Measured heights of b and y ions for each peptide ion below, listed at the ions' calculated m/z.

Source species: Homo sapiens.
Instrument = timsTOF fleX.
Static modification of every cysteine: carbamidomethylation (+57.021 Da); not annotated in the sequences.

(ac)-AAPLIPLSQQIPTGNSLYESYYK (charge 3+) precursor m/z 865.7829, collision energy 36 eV
711.333	54	y12^2+
852.377	75	y6
965.461	16	y7
995.991	85	y17^2+
1044.518	100	y18^2+
1052.494	93	y8
1101.060	67	y19^2+

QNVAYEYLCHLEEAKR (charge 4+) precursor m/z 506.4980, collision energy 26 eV
705.320	16	b6
825.367	22	b13^2+
841.404	100	y13^2+
882.479	32	y7
1042.510	73	y8

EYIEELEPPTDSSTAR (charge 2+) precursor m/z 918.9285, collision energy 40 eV
664.282	53	b5
737.342	100	y7
906.409	100	b7
931.448	50	y9
1060.491	15	y10

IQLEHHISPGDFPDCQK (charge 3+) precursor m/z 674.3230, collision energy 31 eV
794.350	44	y6
833.868	35	y14^2+
871.478	25	b7
873.899	41	b15^2+
890.410	50	y15^2+
909.377	10	y7
937.928	38	b16^2+
954.439	100	y16^2+
958.510	26	b8
966.399	35	y8
1063.451	50	y9
1150.483	19	y10